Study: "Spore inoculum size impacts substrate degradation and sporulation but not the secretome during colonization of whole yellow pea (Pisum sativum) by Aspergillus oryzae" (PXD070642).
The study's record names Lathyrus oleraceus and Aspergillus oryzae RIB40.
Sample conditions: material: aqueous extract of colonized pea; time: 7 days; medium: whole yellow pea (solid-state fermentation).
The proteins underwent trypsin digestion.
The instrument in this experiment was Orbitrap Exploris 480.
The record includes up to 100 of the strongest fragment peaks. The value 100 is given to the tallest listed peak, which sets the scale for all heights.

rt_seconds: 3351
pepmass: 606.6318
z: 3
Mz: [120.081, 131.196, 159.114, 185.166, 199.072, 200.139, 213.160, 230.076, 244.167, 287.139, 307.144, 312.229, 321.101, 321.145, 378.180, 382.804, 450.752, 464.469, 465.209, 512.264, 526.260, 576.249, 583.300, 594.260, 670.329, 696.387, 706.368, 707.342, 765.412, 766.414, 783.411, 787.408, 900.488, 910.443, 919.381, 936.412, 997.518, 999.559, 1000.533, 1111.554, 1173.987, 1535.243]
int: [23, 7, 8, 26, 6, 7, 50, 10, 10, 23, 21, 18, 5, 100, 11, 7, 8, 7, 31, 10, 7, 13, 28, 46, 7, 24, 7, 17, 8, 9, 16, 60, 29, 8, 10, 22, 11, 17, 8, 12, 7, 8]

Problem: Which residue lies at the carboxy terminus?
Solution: Residue: lysine (K).

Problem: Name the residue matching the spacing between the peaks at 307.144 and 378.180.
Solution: The peaks are 71.036 apart, matching alanine (A) with residue mass 71.037.

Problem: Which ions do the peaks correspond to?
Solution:
- y2 +C(cam)K, 307.14
- y3 +A, 378.18
- y4 +S, 465.21
- y5 +E, 594.26
- y6 +I, 707.34
- y8 +DN, 936.41
- b5, 512.26
- b6 +A, 583.30
- b7 +I, 696.39
- b8 +S, 783.41
- b10 +VD, 997.52
- b11 +N, 1111.55
- y5-H2O, 576.25
- y8-NH3, 919.38
- b8-H2O, 765.41
- Imm-F, 120.08

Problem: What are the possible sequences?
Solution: GFGHIAISVDNIESAC(cam)K, firm, 99%